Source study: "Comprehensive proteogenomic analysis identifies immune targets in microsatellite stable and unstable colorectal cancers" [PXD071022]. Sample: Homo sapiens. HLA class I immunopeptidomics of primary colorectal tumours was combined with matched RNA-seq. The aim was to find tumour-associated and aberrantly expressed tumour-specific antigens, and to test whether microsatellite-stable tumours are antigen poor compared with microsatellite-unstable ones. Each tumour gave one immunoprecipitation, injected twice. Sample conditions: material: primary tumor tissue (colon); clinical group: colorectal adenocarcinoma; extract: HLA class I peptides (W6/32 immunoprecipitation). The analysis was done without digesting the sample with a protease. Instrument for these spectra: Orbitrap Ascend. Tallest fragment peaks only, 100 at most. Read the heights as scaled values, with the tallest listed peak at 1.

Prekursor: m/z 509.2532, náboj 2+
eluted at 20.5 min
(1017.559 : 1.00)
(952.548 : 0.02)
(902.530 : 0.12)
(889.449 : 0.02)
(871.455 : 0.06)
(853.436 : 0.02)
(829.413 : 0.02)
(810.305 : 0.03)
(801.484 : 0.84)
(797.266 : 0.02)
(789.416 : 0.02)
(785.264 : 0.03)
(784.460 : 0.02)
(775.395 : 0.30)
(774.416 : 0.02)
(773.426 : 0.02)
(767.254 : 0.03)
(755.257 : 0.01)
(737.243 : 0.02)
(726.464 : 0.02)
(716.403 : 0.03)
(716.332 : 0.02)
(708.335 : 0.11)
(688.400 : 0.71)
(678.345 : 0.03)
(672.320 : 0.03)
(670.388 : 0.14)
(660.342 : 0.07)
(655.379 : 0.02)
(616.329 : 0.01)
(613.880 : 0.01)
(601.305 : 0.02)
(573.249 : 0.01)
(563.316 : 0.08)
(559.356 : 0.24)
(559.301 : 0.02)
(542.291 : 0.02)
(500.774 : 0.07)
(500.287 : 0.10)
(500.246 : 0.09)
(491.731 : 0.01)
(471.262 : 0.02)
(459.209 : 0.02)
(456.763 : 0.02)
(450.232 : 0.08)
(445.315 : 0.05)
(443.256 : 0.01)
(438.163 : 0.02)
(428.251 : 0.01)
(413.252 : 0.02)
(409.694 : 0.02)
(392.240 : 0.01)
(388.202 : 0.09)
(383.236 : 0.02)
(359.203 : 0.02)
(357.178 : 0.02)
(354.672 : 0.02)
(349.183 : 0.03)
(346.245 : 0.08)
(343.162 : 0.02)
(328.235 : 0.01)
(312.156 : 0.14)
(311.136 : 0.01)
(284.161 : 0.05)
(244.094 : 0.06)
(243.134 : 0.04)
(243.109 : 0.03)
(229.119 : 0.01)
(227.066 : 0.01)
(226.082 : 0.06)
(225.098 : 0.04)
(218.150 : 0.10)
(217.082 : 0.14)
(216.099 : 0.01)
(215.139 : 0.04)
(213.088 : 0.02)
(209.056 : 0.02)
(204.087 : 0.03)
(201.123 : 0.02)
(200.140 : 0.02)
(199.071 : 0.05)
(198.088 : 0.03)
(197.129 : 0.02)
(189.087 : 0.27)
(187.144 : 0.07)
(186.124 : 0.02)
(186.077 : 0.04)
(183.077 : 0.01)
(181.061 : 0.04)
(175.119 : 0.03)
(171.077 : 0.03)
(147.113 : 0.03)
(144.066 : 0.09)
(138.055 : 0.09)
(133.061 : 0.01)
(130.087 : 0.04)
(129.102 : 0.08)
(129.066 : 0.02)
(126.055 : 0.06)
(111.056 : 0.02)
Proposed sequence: QNPDITSSR
Reliability: high, 90%
Modifications: none; Molecular formula: C40H68N14O17; Theoretical neutral mass: 1016.4887 Da; Error: +3.1 ppm; Cleavages seen: 6 of 8; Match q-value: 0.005; Protein: Actin nucleation-promoting factor WAS (WAS, P42768); Taxon: Homo sapiens; Measured neutral mass: 1016.492 Da; Stretches of unproven order: Q1-N2
Peak annotations:
y1: 175.119
y3: 349.183
y4: 450.232
y5: 563.316
y6: 678.345
y7: 775.395
y7^2: 388.202
b2: 243.109
b2-18: 225.098
b2-17: 226.082
b4-17: 438.163
parent-18^2: 500.246
Likely also present: DTIENVKAK (2+, m/z 509.28): y1 147.113, b2 217.082, y2 218.150, y3 346.245, y4 445.315, b4 459.209, y5 559.356, b5 573.249, b6 672.320, y6 688.400, y7 801.484, b8 871.455, y8 902.530